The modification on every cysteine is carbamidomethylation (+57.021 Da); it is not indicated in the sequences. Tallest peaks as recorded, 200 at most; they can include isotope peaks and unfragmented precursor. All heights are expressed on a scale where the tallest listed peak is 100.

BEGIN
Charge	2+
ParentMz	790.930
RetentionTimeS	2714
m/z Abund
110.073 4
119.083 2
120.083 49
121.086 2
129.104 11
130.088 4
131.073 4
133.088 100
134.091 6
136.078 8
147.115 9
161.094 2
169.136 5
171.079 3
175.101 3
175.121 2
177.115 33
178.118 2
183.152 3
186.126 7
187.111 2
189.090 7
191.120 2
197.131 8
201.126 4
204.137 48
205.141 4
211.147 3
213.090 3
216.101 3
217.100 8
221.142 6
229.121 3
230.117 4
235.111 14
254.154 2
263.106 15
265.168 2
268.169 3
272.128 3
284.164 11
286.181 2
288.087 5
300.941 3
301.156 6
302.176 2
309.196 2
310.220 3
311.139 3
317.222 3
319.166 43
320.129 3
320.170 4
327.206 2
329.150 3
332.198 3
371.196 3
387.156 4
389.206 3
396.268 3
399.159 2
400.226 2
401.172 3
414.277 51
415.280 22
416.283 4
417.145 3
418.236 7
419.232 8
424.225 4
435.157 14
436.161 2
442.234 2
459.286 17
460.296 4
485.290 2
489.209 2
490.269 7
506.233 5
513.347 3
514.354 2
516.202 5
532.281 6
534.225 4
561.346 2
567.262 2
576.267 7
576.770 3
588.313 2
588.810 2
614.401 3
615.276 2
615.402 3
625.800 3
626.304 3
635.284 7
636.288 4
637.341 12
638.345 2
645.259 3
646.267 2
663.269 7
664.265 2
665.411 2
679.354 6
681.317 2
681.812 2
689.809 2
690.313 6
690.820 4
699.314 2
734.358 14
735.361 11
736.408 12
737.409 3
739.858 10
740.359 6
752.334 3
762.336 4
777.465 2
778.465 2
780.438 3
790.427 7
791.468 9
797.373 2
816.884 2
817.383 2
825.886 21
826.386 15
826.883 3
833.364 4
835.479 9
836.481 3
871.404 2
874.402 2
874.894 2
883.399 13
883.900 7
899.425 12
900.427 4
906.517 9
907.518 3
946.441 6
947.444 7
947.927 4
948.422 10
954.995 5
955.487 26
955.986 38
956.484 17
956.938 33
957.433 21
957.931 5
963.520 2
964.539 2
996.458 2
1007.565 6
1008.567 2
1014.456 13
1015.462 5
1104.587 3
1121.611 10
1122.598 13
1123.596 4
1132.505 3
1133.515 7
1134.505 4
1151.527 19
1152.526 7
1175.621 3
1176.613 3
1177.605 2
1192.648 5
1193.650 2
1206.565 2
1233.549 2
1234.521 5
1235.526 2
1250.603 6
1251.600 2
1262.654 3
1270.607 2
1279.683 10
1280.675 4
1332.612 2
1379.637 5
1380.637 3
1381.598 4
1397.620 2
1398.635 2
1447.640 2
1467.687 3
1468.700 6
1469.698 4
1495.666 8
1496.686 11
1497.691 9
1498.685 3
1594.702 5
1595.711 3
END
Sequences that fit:
#1 STISANTAVVFASQGK | high
Modified residues: none; Share of listed intensity explained: 21%; Cleavages seen: 14 of 15; Protein: Tyrosine-protein kinase CpsD (CKN69_01920, A0A2R7ZYZ3); Position in protein: 63-78; Order taken from the database: S1-T2
Assignments: 147.115 y1, 204.137 y2, 332.198 y3, 419.232 y4, 490.269 y5, 637.341 y6, 736.408 y7, 835.479 y8, 906.517 y9, 1007.565 y10, 1121.611 y11, 1192.648 y12, 1279.683 y13, 189.090 b2, 302.176 b3, 389.206 b4, 129.104 y1-H2O, 130.088 y1-NH3, 186.126 y2-H2O, 187.111 y2-NH3, 1104.587 y11-NH3, 1175.621 y12-NH3, 588.313 y12-NH3++, 1262.654 y13-NH3, 171.079 b2-H2O, 284.164 b3-H2O, 371.196 b4-H2O, 442.234 b5-H2O, 161.094 a2, 120.083 imm. F, 121.086 imm. F iso1, 205.141 y2 iso1, 588.810 y12-NH3++ iso1, 638.345 y6 iso1, 737.409 y7 iso1, 836.481 y8 iso1, 907.518 y9 iso1, 1008.567 y10 iso1, 1193.650 y12 iso1, 1280.675 y13 iso1

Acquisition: Sample conditions: material: bacterial cells; medium: meat simulation medium; time: exponential growth phase. The protease used was trypsin. Instrument: Q Exactive HF-X, HCD.